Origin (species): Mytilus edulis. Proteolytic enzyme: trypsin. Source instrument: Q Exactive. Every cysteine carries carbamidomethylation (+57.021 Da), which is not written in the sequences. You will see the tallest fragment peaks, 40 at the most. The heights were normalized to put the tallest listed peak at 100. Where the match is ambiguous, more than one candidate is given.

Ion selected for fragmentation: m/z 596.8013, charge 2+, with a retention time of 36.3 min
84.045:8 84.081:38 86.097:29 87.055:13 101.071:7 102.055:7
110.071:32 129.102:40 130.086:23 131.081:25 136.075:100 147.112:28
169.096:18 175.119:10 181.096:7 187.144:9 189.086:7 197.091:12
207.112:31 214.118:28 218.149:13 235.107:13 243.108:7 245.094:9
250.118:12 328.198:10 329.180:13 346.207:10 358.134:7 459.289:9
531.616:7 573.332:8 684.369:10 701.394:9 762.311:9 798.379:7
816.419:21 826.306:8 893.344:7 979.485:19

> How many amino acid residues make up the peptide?
10 residues in total.

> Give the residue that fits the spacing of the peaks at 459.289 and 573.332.
The match is asparagine (N): gap 114.043, residue mass 114.043.

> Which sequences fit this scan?
VNYDQNIQAK
Certainty: very high

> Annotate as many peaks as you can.
| m/z | ion |
|---|---|
| 84.045 | imm(Q-NH3) |
| 84.081 | imm(K-NH3) |
| 86.097 | imm(L/I) |
| 87.055 | imm(N) |
| 101.071 | imm(Q) |
| 129.102 | y1-H2O |
| 130.086 | y1-NH3 |
| 136.075 | imm(Y) |
| 147.112 | y1 |
| 197.091 | b2-NH3 |
| 214.118 | b2 |
| 218.149 | y2 |
| 243.108 | int QN |
| 328.198 | y3-H2O |
| 329.180 | y3-NH3 |
| 346.207 | y3 |
| 358.134 | int DQN |
| 459.289 | y4 |
| 573.332 | y5 |
| 684.369 | y6-NH3 |
| 701.394 | y6 |
| 816.419 | y7 |
| 979.485 | y8 |

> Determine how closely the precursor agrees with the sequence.
Since the calculated m/z is 596.8015, the error works out to -0.3 ppm.

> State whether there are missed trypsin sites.
Zero missed sites.

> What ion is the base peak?
You are looking at imm(Y) at m/z 136.075, which corresponds to the immonium ion of tyrosine.

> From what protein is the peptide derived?
non-specific serine/threonine protein kinase (MEDL_58966, A0A8S3UKW2), residues 1234 to 1243.